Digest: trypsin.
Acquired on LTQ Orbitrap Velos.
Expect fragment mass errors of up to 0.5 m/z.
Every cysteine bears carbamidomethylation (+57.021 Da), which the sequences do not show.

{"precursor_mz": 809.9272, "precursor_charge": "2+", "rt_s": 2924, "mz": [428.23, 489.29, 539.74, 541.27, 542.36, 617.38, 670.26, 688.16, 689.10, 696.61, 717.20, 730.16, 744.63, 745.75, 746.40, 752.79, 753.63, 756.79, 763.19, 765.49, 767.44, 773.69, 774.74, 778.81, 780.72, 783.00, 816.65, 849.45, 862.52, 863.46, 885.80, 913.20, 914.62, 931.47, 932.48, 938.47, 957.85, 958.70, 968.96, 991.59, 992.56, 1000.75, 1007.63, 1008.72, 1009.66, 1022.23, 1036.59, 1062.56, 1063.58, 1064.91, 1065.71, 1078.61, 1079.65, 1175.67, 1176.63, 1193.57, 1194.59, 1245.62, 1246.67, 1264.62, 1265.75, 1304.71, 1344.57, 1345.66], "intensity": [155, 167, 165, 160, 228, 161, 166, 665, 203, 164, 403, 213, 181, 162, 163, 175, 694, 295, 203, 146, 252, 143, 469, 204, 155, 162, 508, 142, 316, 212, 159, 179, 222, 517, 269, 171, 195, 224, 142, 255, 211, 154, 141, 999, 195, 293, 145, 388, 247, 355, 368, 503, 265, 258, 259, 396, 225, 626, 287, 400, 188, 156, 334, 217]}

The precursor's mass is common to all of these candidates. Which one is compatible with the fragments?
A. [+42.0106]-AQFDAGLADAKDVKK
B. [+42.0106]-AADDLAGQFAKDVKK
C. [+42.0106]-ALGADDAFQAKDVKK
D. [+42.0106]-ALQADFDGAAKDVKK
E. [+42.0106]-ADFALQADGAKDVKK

[+42.0106]-ALQADFDGAAKDVKK, candidate D. Matches (b and y ions) = 10 for A, 7 for B, 10 for C, 14 for D and 8 for E.

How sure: 99%
Assigned peaks: y(4) = 489.29, y(10)++ = 539.74, b(5) = 541.27, y(5) = 617.38, b(6)-H2O = 670.26, b(6) or y(6) = 688.16, y(14)++ = 753.63, y(8) = 816.65, y(9) = 931.47, y(9) iso1 = 932.48, y(10) = 1078.61, y(10) iso1 = 1079.65, y(11) = 1193.57, y(11) iso1 = 1194.59, b(12) = 1245.62, b(12) iso1 = 1246.67, y(12) = 1264.62, y(12) iso1 = 1265.75, b(13) = 1344.57, b(13) iso1 = 1345.66